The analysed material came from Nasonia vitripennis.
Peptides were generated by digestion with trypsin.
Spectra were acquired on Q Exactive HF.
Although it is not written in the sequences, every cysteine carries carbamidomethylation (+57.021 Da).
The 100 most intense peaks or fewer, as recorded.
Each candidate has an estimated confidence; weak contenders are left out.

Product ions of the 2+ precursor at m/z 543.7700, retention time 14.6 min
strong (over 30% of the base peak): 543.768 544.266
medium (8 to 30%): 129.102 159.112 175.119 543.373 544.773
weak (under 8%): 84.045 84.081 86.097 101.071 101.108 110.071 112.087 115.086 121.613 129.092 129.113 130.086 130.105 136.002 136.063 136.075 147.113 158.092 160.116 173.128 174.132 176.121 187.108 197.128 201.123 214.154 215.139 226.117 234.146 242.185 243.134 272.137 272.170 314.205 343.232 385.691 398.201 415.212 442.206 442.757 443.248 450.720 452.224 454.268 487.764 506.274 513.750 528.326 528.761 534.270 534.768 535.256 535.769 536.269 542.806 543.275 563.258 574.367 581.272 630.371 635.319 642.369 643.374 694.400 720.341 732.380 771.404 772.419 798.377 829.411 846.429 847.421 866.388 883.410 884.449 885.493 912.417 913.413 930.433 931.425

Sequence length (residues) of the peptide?
The peptide has 8 residues.

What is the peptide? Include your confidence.
SVYREYNR
How sure: confident, 99%

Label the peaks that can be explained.
84.045	imm(E-H2O)
112.087	imm(R-NH3)
129.113	imm(R)
136.075	imm(Y)
158.092	y1-NH3
159.112	a2
160.116	a2 isotope
175.119	y1
176.121	y1 isotope
187.108	b2
272.137	y2-NH3
442.206	y6-NH3++
450.720	y6++
452.224	y3
506.274	b4
534.768	p-H2O++
535.256	p-NH3++
543.768	p++
544.266	p++ isotope
544.773	p++ 2nd isotope
563.258	y4-H2O
581.272	y4
635.319	b5
720.341	y5-NH3
798.377	b6
883.410	y6-NH3
912.417	b7
913.413	b7 isotope

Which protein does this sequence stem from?
SHSP domain-containing protein (100118750, A0A7M7LVB7), residues 179 to 186.

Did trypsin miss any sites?
1 (after R4).

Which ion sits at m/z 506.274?
m/z 506.274, ion b4, the first 4 residues (SVYR), charge 1+.

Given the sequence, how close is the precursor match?
m/z calculated: 543.7700. Resulting error: 0.0 ppm.